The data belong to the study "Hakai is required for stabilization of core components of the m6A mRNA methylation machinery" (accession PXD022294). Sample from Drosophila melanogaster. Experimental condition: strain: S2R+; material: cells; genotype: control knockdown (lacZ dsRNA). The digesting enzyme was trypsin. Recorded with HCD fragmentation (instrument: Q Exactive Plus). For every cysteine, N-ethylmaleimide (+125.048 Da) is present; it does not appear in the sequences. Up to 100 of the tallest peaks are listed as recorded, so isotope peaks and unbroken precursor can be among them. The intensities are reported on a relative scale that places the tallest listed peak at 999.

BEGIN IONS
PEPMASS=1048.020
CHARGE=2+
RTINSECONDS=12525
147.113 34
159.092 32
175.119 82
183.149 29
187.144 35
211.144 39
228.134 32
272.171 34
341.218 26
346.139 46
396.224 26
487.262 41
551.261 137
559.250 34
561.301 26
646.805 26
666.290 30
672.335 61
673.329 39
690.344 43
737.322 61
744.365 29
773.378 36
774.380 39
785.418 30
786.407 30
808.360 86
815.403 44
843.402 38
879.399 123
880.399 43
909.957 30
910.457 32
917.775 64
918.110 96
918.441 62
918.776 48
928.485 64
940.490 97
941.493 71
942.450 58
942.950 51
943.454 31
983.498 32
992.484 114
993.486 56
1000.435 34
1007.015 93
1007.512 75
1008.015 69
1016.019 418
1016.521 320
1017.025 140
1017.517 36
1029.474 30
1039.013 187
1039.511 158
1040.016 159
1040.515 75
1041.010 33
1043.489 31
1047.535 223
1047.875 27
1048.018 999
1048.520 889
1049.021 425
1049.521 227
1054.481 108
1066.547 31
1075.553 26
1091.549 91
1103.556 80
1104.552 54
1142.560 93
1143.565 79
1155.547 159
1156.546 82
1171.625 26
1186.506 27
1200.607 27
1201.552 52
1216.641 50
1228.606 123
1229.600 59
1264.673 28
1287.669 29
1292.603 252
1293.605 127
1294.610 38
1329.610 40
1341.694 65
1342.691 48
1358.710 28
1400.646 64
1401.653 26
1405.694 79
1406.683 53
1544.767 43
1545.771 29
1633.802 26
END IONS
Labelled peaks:
- 175.119: y1
- 551.261: y5
- 666.290: y6
- 737.322: y7
- 808.360: y8
- 879.399: y9
- 992.484: y10
- 1155.547: y11
- 1292.603: y12
- 646.805: y12++
- 1405.694: y13
- 909.957: y17++
- 983.498: y18++
- 690.344: b6
- 940.490: b8
- 1103.556: b9
- 1216.641: b10
- 1287.669: b11
- 1358.710: b12
- 1544.767: b14
- 487.262: y5-CH4SO
- 744.365: y8-CH4SO
- 815.403: y9-CH4SO
- 928.485: y10-CH4SO
- 1091.549: y11-CH4SO
- 1228.606: y12-CH4SO
- 346.139: b3-H2O
- 559.250: b5-H2O
- 672.335: b6-H2O
- 673.329: b6-NH3
- 785.418: b7-H2O
- 786.407: b7-NH3
- 1341.694: b12-NH3
- 843.402: b16-NH3++
- 1075.553: a9
- 1016.019: parent-CH4SO++
- 1039.013: parent-H2O++
- 1048.018: parent++
- 228.134: internal NL
- 341.218: internal NLL
- 880.399: y9 iso1
- 910.457: y17++ iso1
- 941.493: b8 iso1
- 993.486: y10 iso1
- 1016.521: parent-CH4SO++ iso1
- 1017.025: parent-CH4SO++ iso2
- 1039.511: parent-H2O++ iso1
- 1040.016: parent-H2O++ iso2
- 1040.515: parent-H2O++ iso3
- 1048.520: parent++ iso1
- 1049.021: parent++ iso2
- 1049.521: parent++ iso3
- 1104.552: b9 iso1
- 1156.546: y11 iso1
- 1229.600: y12-CH4SO iso1
- 1293.605: y12 iso1
- 1294.610: y12 iso2
- 1342.691: b12-NH3 iso1
- 1545.771: b14 iso1
Rank 1: EFSVNLLHYLAAADSAM[+15.9949]AR [99%]
Formula: C92H143N25O29S
Monoisotopic mass: 2094.0204 Da
Cleavages seen: 12 of 18
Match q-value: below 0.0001
Protein: Trithorax group protein osa (osa, Q8IN94)
Observed mass: 2094.025 Da